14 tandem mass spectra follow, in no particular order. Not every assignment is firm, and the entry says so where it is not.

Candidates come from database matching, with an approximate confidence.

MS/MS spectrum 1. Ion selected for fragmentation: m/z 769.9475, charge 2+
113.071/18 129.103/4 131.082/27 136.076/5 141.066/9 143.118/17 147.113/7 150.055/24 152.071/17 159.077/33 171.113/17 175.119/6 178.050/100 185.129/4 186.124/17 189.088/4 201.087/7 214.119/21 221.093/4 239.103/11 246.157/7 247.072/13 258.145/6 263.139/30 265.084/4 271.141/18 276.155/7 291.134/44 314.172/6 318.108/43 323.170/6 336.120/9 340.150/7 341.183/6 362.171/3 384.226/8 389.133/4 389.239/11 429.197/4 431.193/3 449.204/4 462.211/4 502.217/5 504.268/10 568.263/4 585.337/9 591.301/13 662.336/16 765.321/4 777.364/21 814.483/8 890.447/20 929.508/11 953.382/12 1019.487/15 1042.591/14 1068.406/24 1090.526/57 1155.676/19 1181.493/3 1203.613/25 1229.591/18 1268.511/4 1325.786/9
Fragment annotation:
175.119 → y1+
585.337 → y5+
814.483 → y7+
929.508 → y8+
1042.591 → y9+
1155.676 → y10+
1325.786 → y12+
214.119 → b2+
271.141 → b3+
384.226 → b4+
186.124 → a2+
Proposed peptide: NVGILLDTKGPE(+14.02)IR
Estimated confidence: fairly high
Mass error: -1.5 ppm
Neutral mass: 1537.880 Da

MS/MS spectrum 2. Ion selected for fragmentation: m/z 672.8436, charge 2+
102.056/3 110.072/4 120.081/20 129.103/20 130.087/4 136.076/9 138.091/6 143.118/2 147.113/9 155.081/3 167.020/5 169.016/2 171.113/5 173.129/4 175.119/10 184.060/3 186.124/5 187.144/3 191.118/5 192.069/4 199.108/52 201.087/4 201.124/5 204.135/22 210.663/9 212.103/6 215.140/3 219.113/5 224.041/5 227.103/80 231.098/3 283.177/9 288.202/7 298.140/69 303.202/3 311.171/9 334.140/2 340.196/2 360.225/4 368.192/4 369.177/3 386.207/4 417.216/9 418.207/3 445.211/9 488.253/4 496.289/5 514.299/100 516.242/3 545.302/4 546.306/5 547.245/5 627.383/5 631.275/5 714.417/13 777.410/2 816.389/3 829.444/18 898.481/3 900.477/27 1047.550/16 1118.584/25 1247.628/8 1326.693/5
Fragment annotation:
147.113 → y1+
204.135 → y2+
303.202 → y3+
360.225 → y4+
514.299 → y6+
627.383 → y7+
714.417 → y8+
829.444 → y9+
900.477 → y10+
1047.550 → y11+
1118.584 → y12+
1247.628 → y13+
227.103 → b2+
298.140 → b3+
445.211 → b4+
516.242 → b5+
631.275 → b6+
129.103 → y1-H2O+
130.087 → y1-NH3+
186.124 → y2-H2O+
199.108 → a2+
417.216 → a4+
488.253 → a5+
155.081 → int PG
173.129 → int SL-CO
191.118 → int AF-CO
201.087 → int EA
201.124 → int SL
212.103 → int PGG
219.113 → int AF
311.171 → int PGGV
334.140 → int FAD
368.192 → int PGGVG
102.056 → E immonium
120.081 → F immonium
Proposed peptide: PEAFADSLPGGVGK
Estimated confidence: high
Mass error: +0.4 ppm
Neutral mass: 1343.673 Da

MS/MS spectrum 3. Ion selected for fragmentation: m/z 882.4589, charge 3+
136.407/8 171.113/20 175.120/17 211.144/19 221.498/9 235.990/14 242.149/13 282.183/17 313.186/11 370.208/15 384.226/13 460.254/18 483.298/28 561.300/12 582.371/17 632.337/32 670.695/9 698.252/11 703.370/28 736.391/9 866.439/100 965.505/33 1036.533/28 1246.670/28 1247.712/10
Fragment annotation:
175.120 → y1+
460.254 → y4+
561.300 → y5+
632.337 → y6+
703.370 → y7+
866.439 → y8+
965.505 → y9+
1036.533 → y10+
1246.670 → y12+
171.113 → b2+
242.149 → b3+
313.186 → b4+
370.208 → b5+
483.298 → b6+
582.371 → b7+
211.144 → int PL
282.183 → int PLA
384.226 → int VGVQ
Proposed peptide: AVAAGIVGVQVDGM(+15.99)DPLAVYAATAE(+14.02)AR
Estimated confidence: fairly high
Mass error: +0.7 ppm
Neutral mass: 2644.355 Da

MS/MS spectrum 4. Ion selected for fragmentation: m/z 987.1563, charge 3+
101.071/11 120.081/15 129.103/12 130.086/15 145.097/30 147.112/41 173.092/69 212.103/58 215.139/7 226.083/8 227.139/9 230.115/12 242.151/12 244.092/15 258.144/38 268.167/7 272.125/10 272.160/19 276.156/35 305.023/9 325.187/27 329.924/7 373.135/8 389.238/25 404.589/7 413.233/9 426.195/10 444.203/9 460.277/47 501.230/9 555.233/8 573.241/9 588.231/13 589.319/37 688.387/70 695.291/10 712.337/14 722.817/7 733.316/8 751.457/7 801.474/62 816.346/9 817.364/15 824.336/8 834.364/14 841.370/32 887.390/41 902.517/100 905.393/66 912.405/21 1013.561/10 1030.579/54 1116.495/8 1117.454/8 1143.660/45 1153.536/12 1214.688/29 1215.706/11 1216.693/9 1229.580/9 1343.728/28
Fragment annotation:
147.112 → y1+
276.156 → y2+
389.238 → y3+
460.277 → y4+
589.319 → y5+
688.387 → y6+
801.474 → y7+
902.517 → y8+
1030.579 → y9+
1143.660 → y10+
1214.688 → y11+
1343.728 → y12+
173.092 → b2+
272.160 → b3+
444.203 → b5+
834.364 → b9+
905.393 → b10+
1116.495 → b12+
1229.580 → b13+
129.103 → y1-H2O+
130.086 → y1-NH3+
258.144 → y2-H2O+
1013.561 → y9-NH3+
426.195 → b5-H2O+
555.233 → b6-H2O+
816.346 → b9-H2O+
887.390 → b10-H2O+
145.097 → a2+
212.103 → int PN
215.139 → int TI
226.083 → int NE-H2O
230.115 → int QT
242.151 → int LQ
244.092 → int NE
272.125 → int VGD
325.187 → int PNL
373.135 → int NEE
101.071 → Q immonium
120.081 → F immonium
Proposed peptide: TAVGDEGGFAPNLGSNEEALQTIVEAIEK
Estimated confidence: high
Mass error: +0.4 ppm
Neutral mass: 2958.447 Da

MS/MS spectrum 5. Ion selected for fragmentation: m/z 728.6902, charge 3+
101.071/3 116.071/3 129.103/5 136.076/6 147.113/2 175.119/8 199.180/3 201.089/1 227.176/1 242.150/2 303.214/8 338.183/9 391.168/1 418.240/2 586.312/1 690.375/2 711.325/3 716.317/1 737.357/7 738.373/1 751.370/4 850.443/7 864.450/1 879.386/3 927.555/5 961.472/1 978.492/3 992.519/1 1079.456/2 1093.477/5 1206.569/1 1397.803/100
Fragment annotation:
175.119 → y1+
303.214 → y2+
418.240 → y3+
737.357 → y6+
850.443 → y7+
978.492 → y8+
716.317 → b7+
879.386 → b8+
1093.477 → b10+
1206.569 → b11+
961.472 → y8-NH3+
101.071 → Q immonium
136.076 → Y immonium
Proposed peptide: KTAENDGYE(+14.02)AIQLGFDDKR
Estimated confidence: fairly high
Mass error: -0.3 ppm
Neutral mass: 2183.049 Da

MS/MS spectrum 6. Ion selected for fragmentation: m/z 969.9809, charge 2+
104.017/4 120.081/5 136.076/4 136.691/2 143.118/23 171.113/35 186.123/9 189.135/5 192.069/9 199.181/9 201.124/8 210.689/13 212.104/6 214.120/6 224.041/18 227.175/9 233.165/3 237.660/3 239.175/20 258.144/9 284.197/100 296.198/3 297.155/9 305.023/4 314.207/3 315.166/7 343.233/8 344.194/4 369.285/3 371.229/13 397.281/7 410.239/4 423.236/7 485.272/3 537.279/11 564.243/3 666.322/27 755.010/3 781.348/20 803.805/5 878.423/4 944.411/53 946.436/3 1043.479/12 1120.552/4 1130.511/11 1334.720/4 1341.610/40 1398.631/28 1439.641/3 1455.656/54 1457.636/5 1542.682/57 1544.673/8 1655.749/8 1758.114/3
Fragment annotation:
189.135 → y1+
423.236 → y3+
537.279 → y4+
666.322 → y5+
781.348 → y6+
944.411 → y7+
1043.479 → y8+
1130.511 → y9+
1341.610 → y11+
1398.631 → y12+
1455.656 → y13+
1542.682 → y14+
171.113 → b2+
284.197 → b3+
397.281 → b4+
143.118 → a2+
369.285 → a4+
199.181 → int II-CO
201.124 → int LS
212.104 → int PN
227.175 → int II
258.144 → int LSG
296.198 → int ILS-H2O
314.207 → int ILS
315.166 → int LSGG
371.229 → int ILSG
120.081 → F immonium
136.076 → Y immonium
Proposed peptide: GIILSGGPNSVYDENSFR(+14.02)
Estimated confidence: fairly high
Mass error: -0.5 ppm
Neutral mass: 1937.947 Da

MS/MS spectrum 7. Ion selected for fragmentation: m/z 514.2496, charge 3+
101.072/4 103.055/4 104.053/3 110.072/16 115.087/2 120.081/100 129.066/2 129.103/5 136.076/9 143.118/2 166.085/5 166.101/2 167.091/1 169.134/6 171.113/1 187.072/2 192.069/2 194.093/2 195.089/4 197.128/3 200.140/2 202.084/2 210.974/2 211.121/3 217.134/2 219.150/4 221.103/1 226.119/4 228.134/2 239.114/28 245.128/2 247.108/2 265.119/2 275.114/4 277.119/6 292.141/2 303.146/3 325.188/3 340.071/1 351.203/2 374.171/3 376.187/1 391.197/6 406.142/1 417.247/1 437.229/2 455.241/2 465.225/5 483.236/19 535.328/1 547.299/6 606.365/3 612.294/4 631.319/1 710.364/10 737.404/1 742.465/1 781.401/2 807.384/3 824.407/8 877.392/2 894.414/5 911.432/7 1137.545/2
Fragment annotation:
166.085 → y1+
391.197 → y3+
547.299 → y4+
710.364 → y5+
824.407 → y6+
911.432 → y7+
239.114 → b2+
483.236 → b4+
277.119 → y2-NH3+
374.171 → y3-NH3+
807.384 → y6-NH3+
894.414 → y7-NH3+
221.103 → b2-H2O+
465.225 → b4-H2O+
612.294 → b5-H2O+
211.121 → a2+
455.241 → a4+
202.084 → int SN
217.134 → int PF-CO
226.119 → int PQ
245.128 → int PF
101.072 → Q immonium
110.072 → H immonium
120.081 → F immonium
136.076 → Y immonium
Proposed peptide: HTPFFSNYRPQF
Estimated confidence: high
Mass error: +0.7 ppm
Neutral mass: 1539.727 Da

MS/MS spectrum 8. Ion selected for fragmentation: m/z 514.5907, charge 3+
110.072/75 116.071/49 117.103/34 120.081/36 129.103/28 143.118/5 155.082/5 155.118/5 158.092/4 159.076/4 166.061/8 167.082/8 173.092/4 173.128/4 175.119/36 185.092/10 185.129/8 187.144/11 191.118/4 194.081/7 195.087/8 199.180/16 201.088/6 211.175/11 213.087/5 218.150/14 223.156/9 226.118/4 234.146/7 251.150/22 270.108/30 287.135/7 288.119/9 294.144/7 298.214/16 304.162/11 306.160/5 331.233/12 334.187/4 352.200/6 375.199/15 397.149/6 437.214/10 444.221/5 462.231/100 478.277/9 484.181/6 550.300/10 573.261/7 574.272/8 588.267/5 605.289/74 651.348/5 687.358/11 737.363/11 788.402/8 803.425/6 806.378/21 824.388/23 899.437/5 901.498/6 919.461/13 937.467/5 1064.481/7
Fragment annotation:
175.119 → y1+
304.162 → y2+
375.199 → y3+
462.231 → y4+
605.289 → y5+
1064.481 → y10+
478.277 → b4+
737.363 → b7+
824.388 → b8+
937.467 → b9+
158.092 → y1-NH3+
287.135 → y2-NH3+
444.221 → y4-H2O+
588.267 → y5-NH3+
294.144 → y5-H2O++
806.378 → b8-H2O+
919.461 → b9-H2O+
159.076 → int SA
173.092 → int AE-CO
195.087 → int HG
201.088 → int AE
223.156 → int IH-CO
251.150 → int IH
270.108 → int SAE-H2O
288.119 → int SAE
397.149 → int HGSD
110.072 → H immonium
Proposed peptide: NIIHGSDSLE(+14.02)SAER
Estimated confidence: fairly high
Mass error: +1.4 ppm
Neutral mass: 1540.750 Da

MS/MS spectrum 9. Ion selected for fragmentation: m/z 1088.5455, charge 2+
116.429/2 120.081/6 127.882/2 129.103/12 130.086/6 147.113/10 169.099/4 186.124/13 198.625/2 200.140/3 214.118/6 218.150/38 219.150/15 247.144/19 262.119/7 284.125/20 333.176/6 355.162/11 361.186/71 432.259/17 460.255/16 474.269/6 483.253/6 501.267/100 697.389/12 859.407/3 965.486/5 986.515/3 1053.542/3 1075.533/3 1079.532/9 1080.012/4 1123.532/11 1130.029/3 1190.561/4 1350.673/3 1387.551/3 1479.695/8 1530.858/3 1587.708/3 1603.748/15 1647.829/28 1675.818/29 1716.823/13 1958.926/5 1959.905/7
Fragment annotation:
147.113 → y1+
218.150 → y2+
333.176 → y3+
501.267 → y5+
697.389 → y7+
1053.542 → y10+
1190.561 → y11+
1603.748 → y15+
1716.823 → y16+
965.486 → y18++
247.144 → b2+
361.186 → b3+
460.255 → b4+
986.515 → b9+
1123.532 → b10+
1350.673 → b12+
1479.695 → b13+
1675.818 → b15+
1958.926 → b18+
129.103 → y1-H2O+
130.086 → y1-NH3+
200.140 → y2-H2O+
483.253 → y5-H2O+
219.150 → a2+
432.259 → a4+
1647.829 → a15+
1079.532 → p-H2O++
169.099 → int PA
186.124 → int NV-CO
214.118 → int NV
262.119 → int FN
284.125 → int PAD
355.162 → int PADA
474.269 → int FNVL
120.081 → F immonium
Proposed peptide: VFNVLGENIDLNEPVPADAK with a sodium ion in place of a proton (+21.982 Da) (unlocalised)
Estimated confidence: fairly high
Neutral mass: 2175.076 Da

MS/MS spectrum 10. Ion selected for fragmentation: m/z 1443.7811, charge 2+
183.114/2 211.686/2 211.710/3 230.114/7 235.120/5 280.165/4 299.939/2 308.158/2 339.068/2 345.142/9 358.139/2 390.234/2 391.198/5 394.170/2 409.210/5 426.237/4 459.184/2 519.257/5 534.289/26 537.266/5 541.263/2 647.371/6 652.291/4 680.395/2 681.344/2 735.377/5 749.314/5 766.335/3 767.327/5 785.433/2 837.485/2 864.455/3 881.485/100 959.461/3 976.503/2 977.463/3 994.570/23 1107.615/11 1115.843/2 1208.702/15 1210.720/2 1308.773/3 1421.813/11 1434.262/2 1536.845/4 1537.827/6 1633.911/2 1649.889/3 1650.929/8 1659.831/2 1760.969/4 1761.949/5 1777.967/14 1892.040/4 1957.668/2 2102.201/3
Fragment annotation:
390.234 → y4+
534.289 → y6+
647.371 → y7+
881.485 → y9+
994.570 → y10+
1208.702 → y12+
1421.813 → y14+
1536.845 → y15+
1777.967 → y17+
864.455 → y9-NH3+
1760.969 → y17-NH3+
308.158 → b3-H2O+
409.210 → b4-H2O+
537.266 → b5-H2O+
652.291 → b6-H2O+
766.335 → b7-H2O+
767.327 → b7-NH3+
977.463 → b9-NH3+
1659.831 → b15-NH3+
1434.262 → p-NH3++
230.114 → int TQ
235.120 → int PH
345.142 → int TQD
358.139 → int QDN
426.237 → int PVTQ
459.184 → int TQDN
541.263 → int PVTQD
680.395 → int PLLQLD
Proposed peptide: EPVTQDNPLLQLDNVTLLPHIGSATAK with an M+2 precursor
Estimated confidence: fairly high
Neutral mass: 2885.548 Da (M+2 peak)

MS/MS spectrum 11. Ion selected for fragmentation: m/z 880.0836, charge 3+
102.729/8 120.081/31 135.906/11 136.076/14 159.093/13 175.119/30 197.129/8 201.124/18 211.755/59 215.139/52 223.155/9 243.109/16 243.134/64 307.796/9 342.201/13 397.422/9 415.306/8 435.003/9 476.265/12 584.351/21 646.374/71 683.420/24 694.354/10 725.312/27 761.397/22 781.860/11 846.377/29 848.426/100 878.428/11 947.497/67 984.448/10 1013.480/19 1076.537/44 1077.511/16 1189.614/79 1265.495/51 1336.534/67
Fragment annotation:
175.119 → y1+
476.265 → y4+
646.374 → y6+
761.397 → y7+
848.426 → y8+
947.497 → y9+
1076.537 → y10+
1189.614 → y11+
1077.511 → y20++
243.134 → b2+
1265.495 → b11+
1336.534 → b12+
215.139 → a2+
243.109 → int NQ
342.201 → int LEV
Proposed peptide: IENQEGVDNIDAILEVSDGLMVAR + a calcium ion in place of two protons (+37.947 Da) (site open)
Estimated confidence: fairly high
Neutral mass: 2637.229 Da

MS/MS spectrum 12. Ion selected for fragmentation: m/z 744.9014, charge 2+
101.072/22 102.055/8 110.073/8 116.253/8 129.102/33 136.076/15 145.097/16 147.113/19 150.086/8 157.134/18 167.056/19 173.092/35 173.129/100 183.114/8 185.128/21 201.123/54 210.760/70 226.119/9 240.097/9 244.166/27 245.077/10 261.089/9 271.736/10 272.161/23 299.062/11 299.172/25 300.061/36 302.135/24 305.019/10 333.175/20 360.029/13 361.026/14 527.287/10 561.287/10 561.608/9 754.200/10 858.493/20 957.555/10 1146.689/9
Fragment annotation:
147.113 → y1+
561.287 → y5+
858.493 → y8+
957.555 → y9+
173.092 → b2+
302.135 → b3+
129.102 → y1-H2O+
201.123 → y2-NH3+
272.161 → y3-NH3+
145.097 → a2+
102.055 → E immonium
Proposed peptide: TAEMVVAIIE(+14.02)EAAK
Estimated confidence: very low
Next best: TAEMVVAIIEE(+14.02)AAK (very low)
Neutral mass: 1487.788 Da

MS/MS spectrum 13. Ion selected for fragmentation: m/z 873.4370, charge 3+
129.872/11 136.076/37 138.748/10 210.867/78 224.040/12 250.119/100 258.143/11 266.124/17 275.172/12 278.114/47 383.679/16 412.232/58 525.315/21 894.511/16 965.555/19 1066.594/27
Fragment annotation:
275.172 → y2+
412.232 → y3+
525.315 → y4+
894.511 → y8+
965.555 → y9+
1066.594 → y10+
258.143 → y2-NH3+
250.119 → int NY-CO
266.124 → int HQ
278.114 → int NY
136.076 → Y immonium
Proposed peptide: DMQQMIKNYTNGQTANAALIHQK
Estimated confidence: fairly high
Mass error: +5.8 ppm
Neutral mass: 2617.289 Da

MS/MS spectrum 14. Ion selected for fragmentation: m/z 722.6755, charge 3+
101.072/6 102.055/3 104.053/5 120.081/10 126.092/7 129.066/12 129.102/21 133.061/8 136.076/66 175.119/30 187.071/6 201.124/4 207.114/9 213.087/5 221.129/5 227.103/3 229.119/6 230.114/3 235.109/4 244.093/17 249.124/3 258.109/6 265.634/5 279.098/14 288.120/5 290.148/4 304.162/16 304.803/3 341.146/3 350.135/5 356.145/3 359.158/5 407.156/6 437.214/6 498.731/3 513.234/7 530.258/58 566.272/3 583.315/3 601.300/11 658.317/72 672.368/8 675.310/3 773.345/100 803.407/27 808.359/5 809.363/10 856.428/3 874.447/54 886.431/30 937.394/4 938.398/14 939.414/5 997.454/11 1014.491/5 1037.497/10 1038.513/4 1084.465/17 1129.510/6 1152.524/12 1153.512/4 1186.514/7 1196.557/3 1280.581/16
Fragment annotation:
175.119 → y1+
304.162 → y2+
530.258 → y4+
265.634 → y4++
601.300 → y5+
658.317 → y6+
773.345 → y7+
886.431 → y8+
1014.491 → y9+
1129.510 → y10+
672.368 → b7+
803.407 → b8+
874.447 → b9+
1037.497 → b10+
1152.524 → b11+
1280.581 → b12+
513.234 → y4-NH3+
997.454 → y9-NH3+
498.731 → y9-H2O++
583.315 → b6-H2O+
856.428 → b9-H2O+
129.066 → int GA
201.124 → int ID-CO
207.114 → int AY-CO
227.103 → int PE
229.119 → int ID
230.114 → int GTA
235.109 → int AY
244.093 → int DQ
279.098 → int YD
341.146 → int DGAP
350.135 → int AYD
356.145 → int PEE
407.156 → int YDQ
101.072 → Q immonium
102.055 → E immonium
104.053 → M immonium
126.092 → K(ac)-NH3 immonium
136.076 → Y immonium
Proposed peptide: KSGK(+42.01)GTAMAYDQIDGAPEER
Estimated confidence: fairly high
Mass error: -0.6 ppm
Neutral mass: 2165.005 Da

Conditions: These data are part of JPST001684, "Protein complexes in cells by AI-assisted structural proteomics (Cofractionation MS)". The sample analysed here came from Bacillus subtilis subsp. subtilis str. 168. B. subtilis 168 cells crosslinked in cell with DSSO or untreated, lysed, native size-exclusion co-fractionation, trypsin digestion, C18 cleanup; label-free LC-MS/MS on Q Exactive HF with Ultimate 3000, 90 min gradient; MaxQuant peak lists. Digest: trypsin.